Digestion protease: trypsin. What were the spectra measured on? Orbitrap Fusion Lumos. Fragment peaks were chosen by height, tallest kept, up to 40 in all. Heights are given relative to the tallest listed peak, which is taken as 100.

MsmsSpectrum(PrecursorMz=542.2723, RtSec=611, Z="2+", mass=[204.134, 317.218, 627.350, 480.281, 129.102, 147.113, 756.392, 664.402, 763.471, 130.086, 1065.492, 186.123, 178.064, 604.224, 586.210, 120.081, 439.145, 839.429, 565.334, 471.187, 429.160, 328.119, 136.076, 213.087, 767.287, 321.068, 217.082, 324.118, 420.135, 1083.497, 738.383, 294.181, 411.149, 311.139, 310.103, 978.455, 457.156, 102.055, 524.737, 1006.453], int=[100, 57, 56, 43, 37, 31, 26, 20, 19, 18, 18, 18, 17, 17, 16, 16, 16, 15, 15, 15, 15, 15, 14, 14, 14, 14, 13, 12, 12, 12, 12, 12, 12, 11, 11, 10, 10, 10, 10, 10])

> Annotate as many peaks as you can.
120.081: imm. F
129.102: y1-H2O
130.086: y1-NH3
147.113: y1
294.181: y2
321.068: b2
420.135: b3
565.334: y5
664.402: y6
763.471: y7

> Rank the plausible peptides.
C[+57.0215]C[+57.0215]VVGTLFK
Conf.: 0.99

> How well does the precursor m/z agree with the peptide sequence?
With a calculated m/z of 542.2699, the error comes to +4.4 ppm.

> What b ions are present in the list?
b2 and b3.

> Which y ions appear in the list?
y1, y2, y5, y6 and y7.

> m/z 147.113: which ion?
Ion: y1. m/z: 147.113. Corresponds to the last residue (K), charge 1+.